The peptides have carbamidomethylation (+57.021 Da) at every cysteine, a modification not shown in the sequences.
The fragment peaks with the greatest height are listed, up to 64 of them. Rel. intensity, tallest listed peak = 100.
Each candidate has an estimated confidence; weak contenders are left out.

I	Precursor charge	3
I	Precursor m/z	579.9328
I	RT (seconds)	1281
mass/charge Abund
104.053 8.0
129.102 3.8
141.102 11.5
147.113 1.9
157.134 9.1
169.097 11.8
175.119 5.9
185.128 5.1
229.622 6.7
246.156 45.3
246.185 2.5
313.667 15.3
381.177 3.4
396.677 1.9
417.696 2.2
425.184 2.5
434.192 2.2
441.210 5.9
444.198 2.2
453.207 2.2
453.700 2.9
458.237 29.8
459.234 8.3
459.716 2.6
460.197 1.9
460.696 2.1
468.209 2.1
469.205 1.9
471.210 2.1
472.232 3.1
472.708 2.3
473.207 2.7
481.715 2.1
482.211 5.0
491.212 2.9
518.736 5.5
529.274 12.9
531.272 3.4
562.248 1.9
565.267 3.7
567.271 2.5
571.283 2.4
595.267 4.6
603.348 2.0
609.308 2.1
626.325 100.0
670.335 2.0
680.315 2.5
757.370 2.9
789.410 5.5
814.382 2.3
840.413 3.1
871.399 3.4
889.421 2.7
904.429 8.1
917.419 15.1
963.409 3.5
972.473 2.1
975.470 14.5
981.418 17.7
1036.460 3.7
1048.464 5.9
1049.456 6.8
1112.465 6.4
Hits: {"GPM[+15.9949]GHVGGGTGGMPAPDAR": "confident, 99%"}
Modified residues: oxidation on M3 | Elemental formula: C70H112N24O24S2 | Theoretical neutral mass: 1736.7723 Da | Precursor mass error: +2.5 ppm | Intensity explained: 73% | Bond coverage: 9 of 18 | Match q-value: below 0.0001 | Protein match: Uncharacterized protein (TGME49_232130, A0A125YLA3) | Residues: 148-166 | Observed mass: 1736.777 Da | Order not shown by the fragments: G1-V6, G7-T10, P16-D17
Fragment matches: imm. M = 104.053, internal-PA-CO = 141.102, internal-PA = 169.097, y1 = 175.119, y4++ = 229.622, y2 = 246.156, y6++ = 313.667, internal-PAPD = 381.177, b10-H2O++ = 425.184, b10++ = 434.192, y4-NH3 = 441.210, b11-H2O++ = 453.700, y4 = 458.237, b12-H2O++ = 482.211, b12++ = 491.212, y5 = 529.274, b6-CH4SO = 531.272, a6 = 567.271, b6 = 595.267, y6-NH3 = 609.308, y6 = 626.325, y7 = 757.370, y8 = 814.382, y9 = 871.399, b12-CH4SO = 917.419, b12-H2O = 963.409, b12 = 981.418, b13-CH4SO = 1048.464, b13 = 1112.465

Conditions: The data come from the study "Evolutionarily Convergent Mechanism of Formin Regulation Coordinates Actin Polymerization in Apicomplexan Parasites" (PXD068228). The sample was prepared from Toxoplasma gondii ME49. The sample: strain: ME49; extract: in-gel tryptic digest. The digest was prepared with trypsin. Mass spectrometer: Orbitrap Eclipse.